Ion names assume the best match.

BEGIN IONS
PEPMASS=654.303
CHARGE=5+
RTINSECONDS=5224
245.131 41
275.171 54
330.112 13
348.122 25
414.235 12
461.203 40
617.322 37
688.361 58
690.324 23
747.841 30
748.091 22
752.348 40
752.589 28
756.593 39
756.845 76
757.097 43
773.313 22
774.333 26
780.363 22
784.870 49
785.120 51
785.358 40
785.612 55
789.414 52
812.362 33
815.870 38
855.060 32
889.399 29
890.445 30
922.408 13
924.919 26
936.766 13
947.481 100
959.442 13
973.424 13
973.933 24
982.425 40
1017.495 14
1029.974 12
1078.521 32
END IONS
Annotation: 275.171 (y3), 617.322 (y6), 688.361 (y7), 789.414 (y8), 890.445 (y9), 947.481 (y10), 1078.521 (y11), 815.870 (y15++), 889.399 (y16++), 924.919 (y17++), 982.425 (y18++), 812.362 (y22+++), 855.060 (y23+++), 245.131 (b2), 461.203 (b4), 774.333 (b19+++), 973.424 (y18-H2O++), 973.933 (y18-NH3++), 330.112 (int DTM-H2O), 348.122 (int DTM), 414.235 (int IKDG)
Best match: MLDTMIKDGLWDAFHDYHMGTTAENVAGK
Reliability: 99%
Not ruled out: none found
Modifications: none | Protein match: Acetyl-CoA acetyltransferase (Pden_2026, A1B3M4) | Location: 138-166 | Protein's organism: Paracoccus denitrificans | Residues whose order the peaks leave open: M1-L2, D3-T4, M5-I6, D8-W11, H15-H18, E24-V26, A27-K29

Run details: The sample is from Paracoccus denitrificans SD1. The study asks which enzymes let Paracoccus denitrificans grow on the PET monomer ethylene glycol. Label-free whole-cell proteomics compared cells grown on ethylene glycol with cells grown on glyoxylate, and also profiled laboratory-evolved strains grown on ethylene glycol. Sample details: material: cells. Proteins were proteolysed with trypsin. Instrument: Orbitrap Exploris 480 (fragmentation by HCD).